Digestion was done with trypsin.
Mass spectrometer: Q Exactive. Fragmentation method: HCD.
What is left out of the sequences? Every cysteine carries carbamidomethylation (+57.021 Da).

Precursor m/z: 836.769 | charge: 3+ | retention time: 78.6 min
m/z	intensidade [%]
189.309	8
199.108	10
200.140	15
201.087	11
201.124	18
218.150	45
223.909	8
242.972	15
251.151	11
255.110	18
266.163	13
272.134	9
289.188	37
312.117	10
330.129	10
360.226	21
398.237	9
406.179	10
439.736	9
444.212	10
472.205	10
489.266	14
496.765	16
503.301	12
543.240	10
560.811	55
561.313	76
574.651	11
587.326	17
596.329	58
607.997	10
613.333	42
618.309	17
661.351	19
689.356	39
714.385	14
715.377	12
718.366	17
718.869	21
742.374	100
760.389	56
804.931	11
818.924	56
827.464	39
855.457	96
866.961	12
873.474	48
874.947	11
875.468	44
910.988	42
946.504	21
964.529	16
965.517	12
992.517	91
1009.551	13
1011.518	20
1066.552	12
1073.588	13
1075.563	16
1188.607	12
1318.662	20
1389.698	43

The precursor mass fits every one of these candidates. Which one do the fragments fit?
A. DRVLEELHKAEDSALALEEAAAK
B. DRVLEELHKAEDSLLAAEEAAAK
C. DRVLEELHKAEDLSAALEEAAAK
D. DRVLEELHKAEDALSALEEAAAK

Best fit: B

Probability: 0.99
Ion assignments: 200.140 -> y2-H2O, 201.087 -> internal-AE, 201.124 -> y2-NH3, 218.150 -> y2, 251.151 -> internal-LH, 255.110 -> b2-NH3, 266.163 -> internal-HK, 272.134 -> b2, 289.188 -> y3, 312.117 -> internal-AEE-H2O, 330.129 -> internal-AEE, 360.226 -> y4, 444.212 -> internal-KAED, 489.266 -> y5, 496.765 -> b8²⁺, 560.811 -> b9²⁺, 561.313 -> b9²⁺ iso1, 587.326 -> b10-H2O²⁺, 596.329 -> b10²⁺, 613.333 -> b5, 618.309 -> y6, 689.356 -> y7, 714.385 -> a6, 718.366 -> b12²⁺, 718.869 -> b12²⁺ iso1, 742.374 -> b6, 760.389 -> y8, 818.924 -> y16-NH3²⁺, 827.464 -> a7, 855.457 -> b7, 873.474 -> y9, 874.947 -> b15²⁺, 875.468 -> y17-NH3²⁺, 964.529 -> a8, 992.517 -> b8, 1073.588 -> y11, 1188.607 -> y12